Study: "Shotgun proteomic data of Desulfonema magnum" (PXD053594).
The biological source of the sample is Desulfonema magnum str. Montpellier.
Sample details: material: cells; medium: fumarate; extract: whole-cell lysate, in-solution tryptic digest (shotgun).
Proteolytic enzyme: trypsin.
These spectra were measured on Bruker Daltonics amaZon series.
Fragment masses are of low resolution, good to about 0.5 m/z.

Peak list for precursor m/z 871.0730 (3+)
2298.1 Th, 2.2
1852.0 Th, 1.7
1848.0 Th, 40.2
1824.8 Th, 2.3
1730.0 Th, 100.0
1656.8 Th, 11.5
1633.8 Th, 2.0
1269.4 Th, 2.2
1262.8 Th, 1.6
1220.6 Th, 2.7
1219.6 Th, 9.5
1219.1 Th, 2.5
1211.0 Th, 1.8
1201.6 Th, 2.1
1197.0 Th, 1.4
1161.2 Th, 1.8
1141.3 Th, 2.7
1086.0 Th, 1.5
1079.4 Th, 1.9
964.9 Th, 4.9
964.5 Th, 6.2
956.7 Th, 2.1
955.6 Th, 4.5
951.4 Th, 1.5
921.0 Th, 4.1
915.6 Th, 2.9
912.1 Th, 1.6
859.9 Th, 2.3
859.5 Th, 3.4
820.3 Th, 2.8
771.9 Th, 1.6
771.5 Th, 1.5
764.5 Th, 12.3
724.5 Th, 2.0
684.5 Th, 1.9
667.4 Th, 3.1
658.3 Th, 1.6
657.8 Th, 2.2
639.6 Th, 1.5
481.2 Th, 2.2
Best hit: SGAVAQGLSAINTYIGENTPDDYVR (highly likely)
Calculated mass: 2610.2562 Da
Mass error: -22.6 ppm
Backbone bonds with an ion: 5 of 24
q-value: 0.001
Organism: Desulfonema magnum
Ion assignments:
  764.5 y6
  1656.8 y14
  921.0 y16²⁺
  964.5 y17²⁺
  684.5 b8
  771.5 b9
  955.6 b11
  1848.0 b19
  1219.1 b24²⁺
  915.6 b19-H2O²⁺
  956.7 b11 isotope